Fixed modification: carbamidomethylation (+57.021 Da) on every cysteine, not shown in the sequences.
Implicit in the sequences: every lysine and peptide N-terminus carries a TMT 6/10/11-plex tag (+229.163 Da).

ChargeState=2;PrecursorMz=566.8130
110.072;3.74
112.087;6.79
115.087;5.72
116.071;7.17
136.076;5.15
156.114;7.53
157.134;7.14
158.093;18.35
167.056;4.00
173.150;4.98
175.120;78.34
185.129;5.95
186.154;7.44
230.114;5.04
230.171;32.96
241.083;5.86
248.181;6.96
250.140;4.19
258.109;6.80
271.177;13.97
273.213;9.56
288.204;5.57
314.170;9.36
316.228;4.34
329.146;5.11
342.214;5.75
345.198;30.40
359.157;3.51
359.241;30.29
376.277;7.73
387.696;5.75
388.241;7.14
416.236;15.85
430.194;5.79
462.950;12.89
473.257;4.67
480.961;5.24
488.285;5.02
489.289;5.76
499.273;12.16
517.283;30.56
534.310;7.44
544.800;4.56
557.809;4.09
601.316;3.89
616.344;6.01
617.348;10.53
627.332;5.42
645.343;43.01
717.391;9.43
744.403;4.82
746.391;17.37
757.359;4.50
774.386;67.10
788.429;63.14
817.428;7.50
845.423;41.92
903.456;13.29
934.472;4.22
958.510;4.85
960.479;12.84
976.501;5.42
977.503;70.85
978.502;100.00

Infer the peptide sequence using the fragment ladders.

Precursor record: m/z 566.8130 | charge 2+ | neutral mass 1131.611 Da.

y series, C-terminal end first, starting from the mass of water plus a proton (19.018):
y1 175.120: +156.102 = R
y2 288.204: +113.084 = L/I
y3 359.241: +71.037 = A
y4 488.285: +129.044 = E
y5 616.344: +128.059 = Q
y6 717.391: +101.047 = T
y7 788.429: +71.038 = A
The gap from the last y ion to the whole peptide (MH+) is 344.19, which corresponds to maybe D, after taking off the terminal +229.16

b ions in order from the N-terminus, measured from a proton (1.007):
b1 345.198: +344.191 = maybe D, after taking off the terminal +229.16
b2 416.236: +71.038 = A
b3 517.283: +101.047 = T
b4 645.343: +128.060 = Q
b5 774.386: +129.043 = E
b6 845.423: +71.037 = A
b7 958.510: +113.087 = L/I
Interval from the last b ion to the full peptide (MH+ less H2O): 156.10 = R

Result: {344.191}ATQEALR, incomplete where a mass is shown. Read L as L or I.

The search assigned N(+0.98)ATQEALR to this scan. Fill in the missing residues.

344.191: (+229.16)-N(+0.98), 344.190 by calculation
The peptide's calculated mass is 1131.609 Da.

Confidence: very strong
Matched peaks: 112.09 immonium R-NH3 | 157.13 internal-AL-CO | 158.09 y1-NH3 | 175.12 y1 | 185.13 internal-AL | 230.11 internal-TQ | 230.17 intact tag | 258.11 internal-QE | 271.18 y2-NH3 | 288.20 y2 | 314.17 internal-EAL | 329.15 internal-QEA | 342.21 y3-NH3 | 345.20 b1 | 359.16 internal-TQE | 359.24 y3 | 388.24 a2 | 416.24 b2 | 430.19 internal-ATQE | 488.29 y4 | 489.29 a3 | 499.27 b3-H2O | 517.28 b3 | 557.81 parent-H2O++ | 616.34 y5 | 617.35 a4 | 627.33 b4-H2O | 645.34 b4 | 717.39 y6 | 746.39 a5 | 757.36 b5-NH3 | 774.39 b5 | 788.43 y7 | 817.43 a6 | 845.42 b6 | 958.51 b7